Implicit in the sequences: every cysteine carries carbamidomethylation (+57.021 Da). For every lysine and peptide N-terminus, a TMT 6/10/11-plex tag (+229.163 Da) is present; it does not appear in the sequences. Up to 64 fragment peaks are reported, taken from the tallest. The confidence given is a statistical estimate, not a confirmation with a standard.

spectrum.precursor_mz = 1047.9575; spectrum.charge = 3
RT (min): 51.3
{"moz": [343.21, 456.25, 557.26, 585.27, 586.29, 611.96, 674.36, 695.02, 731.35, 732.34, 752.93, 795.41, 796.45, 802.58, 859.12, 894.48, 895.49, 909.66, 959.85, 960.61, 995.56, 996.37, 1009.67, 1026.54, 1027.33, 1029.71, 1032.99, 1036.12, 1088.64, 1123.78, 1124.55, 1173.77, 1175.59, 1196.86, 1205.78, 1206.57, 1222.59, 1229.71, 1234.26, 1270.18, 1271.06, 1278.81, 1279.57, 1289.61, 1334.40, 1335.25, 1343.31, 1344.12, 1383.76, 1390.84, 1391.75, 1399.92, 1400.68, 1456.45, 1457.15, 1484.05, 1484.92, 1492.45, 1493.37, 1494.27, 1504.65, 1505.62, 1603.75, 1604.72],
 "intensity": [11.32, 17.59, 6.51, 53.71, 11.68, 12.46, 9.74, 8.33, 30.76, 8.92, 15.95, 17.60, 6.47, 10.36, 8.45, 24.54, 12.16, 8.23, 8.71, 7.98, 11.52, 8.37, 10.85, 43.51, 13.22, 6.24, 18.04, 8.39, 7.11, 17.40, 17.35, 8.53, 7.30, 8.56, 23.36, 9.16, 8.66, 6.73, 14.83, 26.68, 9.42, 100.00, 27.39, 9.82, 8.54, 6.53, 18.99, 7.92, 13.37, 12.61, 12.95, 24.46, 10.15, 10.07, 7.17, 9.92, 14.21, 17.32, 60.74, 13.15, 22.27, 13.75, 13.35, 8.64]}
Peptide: LLEPLVTQVTTLVNTNSKGPSNK selected as M+1 (good)
Elemental formula: C131[13C]12H245N32[15N]3O42; Share of listed intensity explained: 61%; Bonds covered: 18 of 22; Taxon: Homo sapiens; Residues whose order the peaks leave open: P4-L5, N14-T15, P20-N22
Fragment matches: y20^2+ 1278.81, b3 585.27, y5 731.35, b6 894.48, y22^2+ 1399.92, b18^2+ 1205.78, y10 1504.65, y21^2+ 1343.31, b5 795.41, b2 456.25, y10^2+ 752.93, b19^2+ 1234.26, y10 13C 1505.62, b22^2+ 1383.76, y11 1603.75, y9 or y22-18^2+ 1390.84, b9^2+ 611.96, b6 13C 895.49, b3 13C 586.29, b7 995.56, b1 343.21, y15^2+ 1009.67, y11^2+ 802.58, y8 1289.61, y4 674.36, y5 13C 732.34, y14^2+ 959.85, b9 1222.59, y11 13C 1604.72, b18-18^2+ 1196.86, y18^2+ 1173.77, y12^2+ 859.12, b7 13C 996.37, y13^2+ 909.66, y7 1175.59, y6 1088.64, a3 557.26, b5 13C 796.45

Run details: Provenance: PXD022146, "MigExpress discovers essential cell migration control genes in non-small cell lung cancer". Species of origin: Homo sapiens. Enzymatic digestion was performed using trypsin. Acquisition details: instrument Orbitrap Fusion Lumos, fragmentation CID. Fragments were measured at unit resolution, so match them within 0.5 m/z.